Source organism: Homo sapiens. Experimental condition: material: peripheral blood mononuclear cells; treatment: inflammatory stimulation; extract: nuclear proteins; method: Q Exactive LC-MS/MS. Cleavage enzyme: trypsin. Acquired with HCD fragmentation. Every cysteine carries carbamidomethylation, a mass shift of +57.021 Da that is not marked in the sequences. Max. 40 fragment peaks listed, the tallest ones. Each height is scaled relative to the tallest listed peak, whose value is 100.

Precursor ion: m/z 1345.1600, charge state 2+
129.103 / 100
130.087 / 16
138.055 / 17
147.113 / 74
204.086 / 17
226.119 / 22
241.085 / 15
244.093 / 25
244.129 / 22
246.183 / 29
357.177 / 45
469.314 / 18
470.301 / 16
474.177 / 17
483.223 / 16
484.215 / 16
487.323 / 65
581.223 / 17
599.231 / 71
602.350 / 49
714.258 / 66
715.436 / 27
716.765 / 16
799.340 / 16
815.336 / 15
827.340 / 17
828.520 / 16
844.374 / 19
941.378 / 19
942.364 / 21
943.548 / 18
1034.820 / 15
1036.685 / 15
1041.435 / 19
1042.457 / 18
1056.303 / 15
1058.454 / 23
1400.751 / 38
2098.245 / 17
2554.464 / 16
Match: QEDKDDLDVTELTNEDLLDQLVK at M+1 (high, 90%)
Mods: none | Molecular formula: C113H186N28O47 | Intensity explained: 77% | From protein: Lamina-associated polypeptide 2, isoform alpha (TMPO, P42166) | Protein positions: 104-126 | Species: Homo sapiens
Labelled peaks: 129.103 y1-H2O | 130.087 y1-NH3 | 147.113 y1 | 241.085 b2-NH3 | 244.093 internal-NE | 244.129 internal-DK | 246.183 y2 | 357.177 internal-LDQ | 469.314 y4-H2O | 470.301 y4-NH3 | 483.223 b4-H2O | 487.323 y4 | 599.231 b5-NH3 | 602.350 y5 | 714.258 b6-NH3 | 715.436 y6 | 827.340 b7-NH3 | 828.520 y7 | 844.374 b7 | 941.378 b8-H2O | 942.364 b8-NH3 | 943.548 y8 | 1041.435 b9-NH3 | 1058.454 b9 | 1400.751 y12